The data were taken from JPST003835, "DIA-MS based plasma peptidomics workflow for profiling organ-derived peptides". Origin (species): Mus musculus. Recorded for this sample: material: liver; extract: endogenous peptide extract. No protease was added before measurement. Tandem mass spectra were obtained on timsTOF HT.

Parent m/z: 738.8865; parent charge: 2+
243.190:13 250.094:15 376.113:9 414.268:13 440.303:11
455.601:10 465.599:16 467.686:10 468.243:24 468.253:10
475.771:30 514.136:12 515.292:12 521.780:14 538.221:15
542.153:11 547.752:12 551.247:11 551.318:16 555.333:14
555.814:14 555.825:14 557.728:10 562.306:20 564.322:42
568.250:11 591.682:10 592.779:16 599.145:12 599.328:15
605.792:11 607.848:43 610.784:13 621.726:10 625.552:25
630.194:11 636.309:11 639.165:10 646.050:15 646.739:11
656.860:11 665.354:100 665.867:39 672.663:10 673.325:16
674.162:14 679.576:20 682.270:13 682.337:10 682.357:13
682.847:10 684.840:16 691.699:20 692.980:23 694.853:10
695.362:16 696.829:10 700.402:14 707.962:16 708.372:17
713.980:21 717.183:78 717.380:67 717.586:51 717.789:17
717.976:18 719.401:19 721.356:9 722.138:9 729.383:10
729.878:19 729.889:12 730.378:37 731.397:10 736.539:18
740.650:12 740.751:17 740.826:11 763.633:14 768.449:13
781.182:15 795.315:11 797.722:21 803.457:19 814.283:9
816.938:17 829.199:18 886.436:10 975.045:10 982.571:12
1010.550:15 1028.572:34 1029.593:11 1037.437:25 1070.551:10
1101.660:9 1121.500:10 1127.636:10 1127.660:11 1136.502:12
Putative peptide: LKVVSRDETVSDE
Confidence in the match: 0.99
Close rivals: none in contention
Modified residues: none
Molecular formula: C61H105N17O25
Bond coverage: 7 of 12
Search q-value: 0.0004
Neutral mass: 1475.758 Da
Order not shown by the fragments: K2-V3, S5-T9
Peak labels: 414.268: int(KVVS); 555.814: b10-NH3++; 564.322: b10++; 599.328: b11-NH3++; 607.848: b11++; 665.354: b12++; 673.325: y12-H2O++; 682.337: y12++; 729.878: precursor-H2O++; 1010.550: b9-H2O; 1028.572: b9; 1037.437: y9; 1127.636: b10; 1136.502: y10